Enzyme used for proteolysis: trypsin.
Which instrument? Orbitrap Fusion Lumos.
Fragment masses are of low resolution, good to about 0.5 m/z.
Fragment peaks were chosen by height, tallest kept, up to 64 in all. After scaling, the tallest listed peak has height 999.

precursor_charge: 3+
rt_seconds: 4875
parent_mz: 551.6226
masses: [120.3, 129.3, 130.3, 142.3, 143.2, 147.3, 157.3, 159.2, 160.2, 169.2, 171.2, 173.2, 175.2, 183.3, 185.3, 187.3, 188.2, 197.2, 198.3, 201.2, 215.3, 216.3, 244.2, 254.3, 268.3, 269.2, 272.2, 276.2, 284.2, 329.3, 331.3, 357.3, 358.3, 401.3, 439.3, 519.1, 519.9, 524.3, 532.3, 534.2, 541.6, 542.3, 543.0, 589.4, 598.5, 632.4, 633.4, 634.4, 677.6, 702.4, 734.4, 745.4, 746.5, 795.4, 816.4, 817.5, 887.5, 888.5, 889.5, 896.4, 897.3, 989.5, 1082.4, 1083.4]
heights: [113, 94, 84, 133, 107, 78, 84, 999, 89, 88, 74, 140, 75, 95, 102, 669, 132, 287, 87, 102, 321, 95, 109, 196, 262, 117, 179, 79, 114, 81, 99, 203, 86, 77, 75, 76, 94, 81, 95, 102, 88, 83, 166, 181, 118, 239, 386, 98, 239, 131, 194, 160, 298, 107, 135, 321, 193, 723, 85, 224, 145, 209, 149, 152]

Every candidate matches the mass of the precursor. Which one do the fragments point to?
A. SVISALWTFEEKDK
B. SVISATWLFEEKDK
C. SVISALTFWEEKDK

Select A (SVISALWTFEEKDK). b and y ions matched in the spectrum: 11 for A, 9 for B and 9 for C.

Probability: 99%
Interpreted peaks: 147.3 [y1] | 159.2 [Imm-W] | 187.3 [b2] | 272.2 [a3] | 519.1 [y4] | 541.6 [y8++] | 598.5 [y9++] | 632.4 [b11++] | 633.4 [y10++] | 677.6 [y11++] | 734.4 [y12++] | 795.4 [y6] | 896.4 [y7] | 897.3 [y7 iso1] | 1082.4 [y8]